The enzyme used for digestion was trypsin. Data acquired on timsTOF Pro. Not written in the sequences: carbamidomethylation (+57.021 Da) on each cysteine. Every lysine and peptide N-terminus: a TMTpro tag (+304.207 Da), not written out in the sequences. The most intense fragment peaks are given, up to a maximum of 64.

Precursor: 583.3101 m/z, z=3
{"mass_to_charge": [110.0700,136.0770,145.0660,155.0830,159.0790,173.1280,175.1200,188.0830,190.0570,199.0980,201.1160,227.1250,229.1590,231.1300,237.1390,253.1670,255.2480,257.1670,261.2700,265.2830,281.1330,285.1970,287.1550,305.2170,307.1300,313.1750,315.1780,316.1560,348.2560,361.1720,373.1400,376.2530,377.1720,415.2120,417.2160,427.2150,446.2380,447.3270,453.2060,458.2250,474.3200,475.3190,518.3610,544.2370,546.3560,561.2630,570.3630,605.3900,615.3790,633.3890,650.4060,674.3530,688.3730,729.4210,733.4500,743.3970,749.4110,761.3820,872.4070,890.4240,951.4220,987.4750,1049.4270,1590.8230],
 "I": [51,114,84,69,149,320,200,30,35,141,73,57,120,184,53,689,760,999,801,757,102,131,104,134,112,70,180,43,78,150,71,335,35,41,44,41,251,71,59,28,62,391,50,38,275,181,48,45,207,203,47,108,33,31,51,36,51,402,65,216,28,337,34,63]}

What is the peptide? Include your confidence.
{"AVASQPESIDAAER": 0.99}

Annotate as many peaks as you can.
761.3820: y7; 475.3190: b2; 987.4750: y9; 376.2530: b1; 546.3560: b3; 446.2380: y4; 890.4240: y8; 615.3790: b4-H2O; 633.3890: b4; 175.1200: y1; 561.2630: y5; 305.2170: whole tag; 674.3530: y6; 281.1330: y5 2+; 348.2560: a1; 447.3270: a2; 872.4070: y8-H2O; 518.3610: a3; 544.2370: y5-NH3

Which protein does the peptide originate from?
4'-phosphopantetheine phosphatase (Pank4, A0A8C2M1V8), residues 463 to 476.

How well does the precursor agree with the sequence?
Against the calculated m/z of 583.3097, the error is +0.7 ppm.

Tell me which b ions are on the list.
b1, b2, b3 and b4.

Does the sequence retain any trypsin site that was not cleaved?
No missed cleavages.